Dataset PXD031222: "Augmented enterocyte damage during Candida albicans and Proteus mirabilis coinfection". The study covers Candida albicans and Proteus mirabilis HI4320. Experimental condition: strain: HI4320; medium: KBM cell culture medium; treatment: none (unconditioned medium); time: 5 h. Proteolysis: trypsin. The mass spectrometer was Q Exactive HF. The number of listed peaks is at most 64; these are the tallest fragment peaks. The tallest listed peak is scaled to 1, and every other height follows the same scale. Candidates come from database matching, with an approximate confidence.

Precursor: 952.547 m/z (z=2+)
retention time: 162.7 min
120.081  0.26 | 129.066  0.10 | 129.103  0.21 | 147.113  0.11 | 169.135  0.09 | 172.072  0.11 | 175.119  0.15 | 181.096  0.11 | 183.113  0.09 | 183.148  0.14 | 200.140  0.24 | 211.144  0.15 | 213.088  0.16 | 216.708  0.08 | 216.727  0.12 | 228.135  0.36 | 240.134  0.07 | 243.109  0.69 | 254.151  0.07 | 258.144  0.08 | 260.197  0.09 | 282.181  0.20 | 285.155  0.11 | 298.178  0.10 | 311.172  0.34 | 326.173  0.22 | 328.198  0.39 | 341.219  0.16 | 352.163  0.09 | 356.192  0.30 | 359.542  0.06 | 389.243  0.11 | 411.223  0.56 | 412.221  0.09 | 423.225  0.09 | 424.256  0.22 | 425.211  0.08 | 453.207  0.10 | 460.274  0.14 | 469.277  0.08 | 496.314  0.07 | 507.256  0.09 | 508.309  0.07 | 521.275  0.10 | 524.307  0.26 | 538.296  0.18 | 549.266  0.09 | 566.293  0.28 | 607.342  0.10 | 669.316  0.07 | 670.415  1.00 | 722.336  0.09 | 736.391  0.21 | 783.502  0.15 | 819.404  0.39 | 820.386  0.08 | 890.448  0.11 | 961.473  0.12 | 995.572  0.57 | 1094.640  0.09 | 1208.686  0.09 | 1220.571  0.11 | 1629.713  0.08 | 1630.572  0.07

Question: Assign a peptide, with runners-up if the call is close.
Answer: {"AGNILNINVPDIPLAEIK": "almost certain, 99%"}

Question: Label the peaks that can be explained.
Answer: y1 +K 147.113 | y2 +I 260.197 | y3 +E 389.243 | y4 +A 460.274 | y6 +PL 670.415 | y7 +I 783.502 | y9 +PD 995.572 | y10 +V 1094.640 | y11 +N 1208.686 | b2 +AG 129.066 | b3 +N 243.109 | b4 +I 356.192 | b5 +L 469.277 | y1-H2O 129.103 | b6-NH3 566.293 | a4 328.198 | internal PLA 282.181 | internal GNI 285.155 | internal NVP 311.172 | internal PDI 326.173 | internal NIL 341.219 | internal PLAE 411.223 | internal PDIP 423.225 | internal INVP 424.256 | internal PLAEI 524.307 | internal PDIPLA 607.342

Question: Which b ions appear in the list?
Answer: b2, b3, b4 and b5.

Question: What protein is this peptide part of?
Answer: 5'/3'-nucleotidase SurE (surE, B4F224, Proteus mirabilis), residues 153 to 170.

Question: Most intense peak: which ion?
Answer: Ion y6 is the peak at m/z 670.415: the last 6 residues (PLAEIK), charge 1+.

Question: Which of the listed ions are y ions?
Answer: y1, y2, y3, y4, y6, y7, y9, y10 and y11.